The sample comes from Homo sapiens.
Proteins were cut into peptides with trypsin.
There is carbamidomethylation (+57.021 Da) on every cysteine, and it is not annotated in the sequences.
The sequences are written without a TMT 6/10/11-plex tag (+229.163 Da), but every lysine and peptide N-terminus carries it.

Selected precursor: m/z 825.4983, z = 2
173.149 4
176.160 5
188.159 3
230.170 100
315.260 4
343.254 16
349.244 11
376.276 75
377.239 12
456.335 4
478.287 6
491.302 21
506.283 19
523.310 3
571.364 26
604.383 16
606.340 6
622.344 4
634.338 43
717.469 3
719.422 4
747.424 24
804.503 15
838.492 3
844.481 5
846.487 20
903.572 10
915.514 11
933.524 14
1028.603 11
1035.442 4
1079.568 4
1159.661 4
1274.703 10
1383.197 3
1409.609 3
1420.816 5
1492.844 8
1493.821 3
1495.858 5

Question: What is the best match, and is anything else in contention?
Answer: FEQIVSILDK
Reliability: 99%

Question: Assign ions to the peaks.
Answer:
* 376.276 = y1
* 491.302 = y2
* 604.383 = y3
* 717.469 = y4
* 804.503 = y5
* 903.572 = y6
* 377.239 = b1
* 506.283 = b2
* 634.338 = b3
* 747.424 = b4
* 846.487 = b5
* 933.524 = b6
* 915.514 = b6-H2O
* 1028.603 = b7-H2O
* 349.244 = a1
* 478.287 = a2
* 606.340 = a3
* 230.170 = intact tag

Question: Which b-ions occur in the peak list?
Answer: b1, b2, b3, b4, b5 and b6.

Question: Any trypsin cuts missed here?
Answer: None present.